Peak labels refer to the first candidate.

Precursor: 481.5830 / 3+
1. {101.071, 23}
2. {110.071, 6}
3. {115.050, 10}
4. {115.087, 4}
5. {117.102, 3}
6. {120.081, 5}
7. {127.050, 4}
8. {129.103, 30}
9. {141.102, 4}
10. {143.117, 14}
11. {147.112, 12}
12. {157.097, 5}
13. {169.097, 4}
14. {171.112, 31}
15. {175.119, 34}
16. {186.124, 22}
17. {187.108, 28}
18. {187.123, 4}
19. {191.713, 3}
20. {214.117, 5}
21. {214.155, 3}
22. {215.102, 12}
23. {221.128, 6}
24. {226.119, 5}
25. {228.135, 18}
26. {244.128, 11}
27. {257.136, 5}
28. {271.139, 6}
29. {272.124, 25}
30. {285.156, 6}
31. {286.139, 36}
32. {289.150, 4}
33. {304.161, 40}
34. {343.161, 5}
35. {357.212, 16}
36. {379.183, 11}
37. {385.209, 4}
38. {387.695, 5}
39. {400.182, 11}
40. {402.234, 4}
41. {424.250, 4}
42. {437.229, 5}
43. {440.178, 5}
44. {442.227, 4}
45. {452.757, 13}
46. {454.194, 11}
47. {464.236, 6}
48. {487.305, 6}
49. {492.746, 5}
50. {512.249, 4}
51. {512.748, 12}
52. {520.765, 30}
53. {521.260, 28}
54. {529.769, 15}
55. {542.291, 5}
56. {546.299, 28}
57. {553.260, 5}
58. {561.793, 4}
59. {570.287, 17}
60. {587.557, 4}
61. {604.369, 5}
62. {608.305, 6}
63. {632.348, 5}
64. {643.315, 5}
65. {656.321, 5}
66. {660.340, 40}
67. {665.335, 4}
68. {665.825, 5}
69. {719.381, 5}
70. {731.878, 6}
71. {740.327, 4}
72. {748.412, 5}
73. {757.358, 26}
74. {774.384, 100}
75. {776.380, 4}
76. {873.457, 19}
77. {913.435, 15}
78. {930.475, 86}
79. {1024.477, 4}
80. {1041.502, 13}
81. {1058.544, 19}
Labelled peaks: 175.12 -> y1 | 304.16 -> y2 | 546.30 -> y3 | 660.34 -> y4 | 774.38 -> y5 | 387.70 -> y5++ | 873.46 -> y6 | 437.23 -> y6++ | 930.48 -> y7 | 529.77 -> y8++ | 665.34 -> y11++ | 171.11 -> b2 | 286.14 -> b3 | 385.21 -> b4 | 570.29 -> b6 | 643.32 -> y4-NH3 | 757.36 -> y5-NH3 | 379.18 -> y5-NH3++ | 1041.50 -> y8-NH3 | 520.77 -> y8-H2O++ | 521.26 -> y8-NH3++ | 656.32 -> y11-H2O++ | 553.26 -> b6-NH3 | 143.12 -> a2 | 357.21 -> a4 | 542.29 -> a6 | 129.10 -> GV-CO internal | 157.10 -> GV internal | 186.12 -> VN-CO internal | 187.11 -> DV-CO internal | 214.12 -> VN internal | 215.10 -> DV internal | 228.14 -> VQ internal | 271.14 -> GVN internal | 272.12 -> GDV internal | 285.16 -> VQG internal | 343.16 -> DVQ internal | 400.18 -> GDVQ internal | 101.07 -> immonium Q
Proposed sequence: LGDVQGVNNK[GG]ER (99%)
Formula: C58H99N21O22
Error: -0.1 ppm
Share of listed intensity explained: 76%
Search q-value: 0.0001

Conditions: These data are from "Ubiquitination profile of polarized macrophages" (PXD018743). Source organism: Mus musculus. Conditions of this sample: material: macrophages; treatment: interleukin-4; extract: K-ε-GG ubiquitin remnant peptide enrichment. Digested with trypsin. Spectra from Q Exactive, fragmentation method HCD.